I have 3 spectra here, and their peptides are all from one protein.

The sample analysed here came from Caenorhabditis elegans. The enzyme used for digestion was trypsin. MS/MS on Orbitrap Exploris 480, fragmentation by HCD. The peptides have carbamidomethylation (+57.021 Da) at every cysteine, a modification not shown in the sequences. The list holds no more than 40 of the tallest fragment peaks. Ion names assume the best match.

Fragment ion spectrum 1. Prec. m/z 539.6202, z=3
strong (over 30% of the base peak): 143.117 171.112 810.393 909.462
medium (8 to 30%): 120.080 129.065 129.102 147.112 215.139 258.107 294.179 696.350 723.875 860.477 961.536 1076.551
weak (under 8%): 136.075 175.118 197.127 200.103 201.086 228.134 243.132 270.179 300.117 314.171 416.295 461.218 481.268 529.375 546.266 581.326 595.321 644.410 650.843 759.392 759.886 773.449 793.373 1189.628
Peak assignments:
  143.117 a2
  171.112 b2
  1076.551 y9
  258.107 int(GAE)
  723.875 y13++
  215.139 int(EL-CO)
  129.065 int(AG)
  860.477 y7
  961.536 y8
  595.321 y10++
  314.171 int(AEL)
  175.118 y1
  243.132 int(EL)
  650.843 y11-H2O++
  1189.628 y10
  200.103 int(AGA)
  644.410 y5
  529.375 y4
  228.134 b3
  416.295 y3
  773.449 y6
  201.086 int(AE)
  481.268 y8++
  759.392 y14++
Top candidate: VAGAELDTSEDLKLR, almost certain

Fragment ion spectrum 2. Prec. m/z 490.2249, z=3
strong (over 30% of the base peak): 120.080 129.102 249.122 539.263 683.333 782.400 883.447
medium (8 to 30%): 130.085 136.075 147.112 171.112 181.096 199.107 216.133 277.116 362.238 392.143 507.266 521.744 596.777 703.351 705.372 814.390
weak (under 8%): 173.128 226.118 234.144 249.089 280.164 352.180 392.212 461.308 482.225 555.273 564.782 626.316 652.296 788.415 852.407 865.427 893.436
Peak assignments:
  120.080 F immonium
  539.263 y9++
  129.102 y1-H2O
  249.122 a2
  507.266 y9-CH4SO++
  147.112 y1
  277.116 b2
  705.372 y6
  596.777 y10++
  392.143 b3
  362.238 y3
  130.085 y1-NH3
  852.407 y7
  788.415 y7-CH4SO
  461.308 y4
  482.225 y8-NH3++
  652.296 y11-H2O++
Top candidate: FEDPQM(ox)DEVSKK, almost certain

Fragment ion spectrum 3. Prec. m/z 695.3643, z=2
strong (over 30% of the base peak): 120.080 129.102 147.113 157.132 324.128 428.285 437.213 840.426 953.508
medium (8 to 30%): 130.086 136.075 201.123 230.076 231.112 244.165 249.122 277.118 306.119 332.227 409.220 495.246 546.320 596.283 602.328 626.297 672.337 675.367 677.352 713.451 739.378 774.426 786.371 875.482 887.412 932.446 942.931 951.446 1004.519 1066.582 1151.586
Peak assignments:
  324.128 b3
  953.508 y9
  129.102 y1-H2O
  840.426 y8
  147.113 y1
  437.213 b4
  136.075 Y immonium
  626.297 y6
  602.328 y11++
  306.119 b3-H2O
  409.220 a4
  201.123 y2-NH3
  130.086 y1-NH3
  739.378 y7
Top candidate: ADHILTIMGGYAK, almost certain

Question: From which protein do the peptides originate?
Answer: Prion-like-(Q/N-rich)-domain-bearing protein (pqn-27, O02238).

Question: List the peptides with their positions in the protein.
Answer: FEDPQMDEVSKK (232-243), VAGAELDTSEDLKLR (363-377), ADHILTIMGGYAK (378-390).

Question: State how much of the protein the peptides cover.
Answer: The peptides cover 40 of the 534 residues, i.e. 7%.